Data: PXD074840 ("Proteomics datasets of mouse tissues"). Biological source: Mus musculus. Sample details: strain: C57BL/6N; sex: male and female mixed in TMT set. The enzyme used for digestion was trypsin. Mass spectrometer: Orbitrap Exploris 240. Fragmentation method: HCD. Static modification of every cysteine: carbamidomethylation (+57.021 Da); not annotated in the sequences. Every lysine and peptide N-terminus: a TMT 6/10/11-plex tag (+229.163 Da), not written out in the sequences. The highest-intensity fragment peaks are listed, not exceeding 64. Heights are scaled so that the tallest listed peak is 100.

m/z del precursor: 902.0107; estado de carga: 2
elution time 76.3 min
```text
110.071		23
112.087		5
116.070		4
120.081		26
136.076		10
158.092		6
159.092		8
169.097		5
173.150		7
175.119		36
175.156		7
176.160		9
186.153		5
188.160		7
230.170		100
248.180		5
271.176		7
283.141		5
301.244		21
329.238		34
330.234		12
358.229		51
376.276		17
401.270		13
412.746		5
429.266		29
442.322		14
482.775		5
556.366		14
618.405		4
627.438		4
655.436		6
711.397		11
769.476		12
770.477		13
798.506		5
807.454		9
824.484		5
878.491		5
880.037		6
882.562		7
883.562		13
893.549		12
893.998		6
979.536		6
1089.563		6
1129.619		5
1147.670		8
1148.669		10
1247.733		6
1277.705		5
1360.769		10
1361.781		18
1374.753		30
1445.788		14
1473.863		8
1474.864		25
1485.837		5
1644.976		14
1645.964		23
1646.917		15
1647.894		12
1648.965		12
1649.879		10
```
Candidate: QAPANLTGFLWSLR (near certain)
Molecular formula: C81[13C]4H132N21[15N]O21
Calculated mass: 1802.0042 Da
Intensity explained: 46%
Cleavages seen: 8 of 13
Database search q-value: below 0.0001
Organism: Mus musculus
Fragment assignments: 175.119 (y1+); 878.491 (y7+); 979.536 (y8+); 1277.705 (y11+); 1374.753 (y12+); 1445.788 (y13+); 358.229 (b1+); 429.266 (b2+); 711.397 (b5+); 824.484 (b6+); 1129.619 (b9+); 158.092 (y1-NH3+); 271.176 (y2-NH3+); 807.454 (b6-NH3+); 330.234 (a1+); 401.270 (a2+); 283.141 (PAN internal); 112.087 (Imm-R-NH3); 120.081 (Imm-F); 159.092 (Imm-W); 230.170 (cleaved tag)
Likely co-fragmented peptide: VINVNLIGTFNVIR [z=2] - 442.322 (b2+); 556.366 (b3+); 655.436 (b4+); 769.476 (b5+); 882.562 (b6+)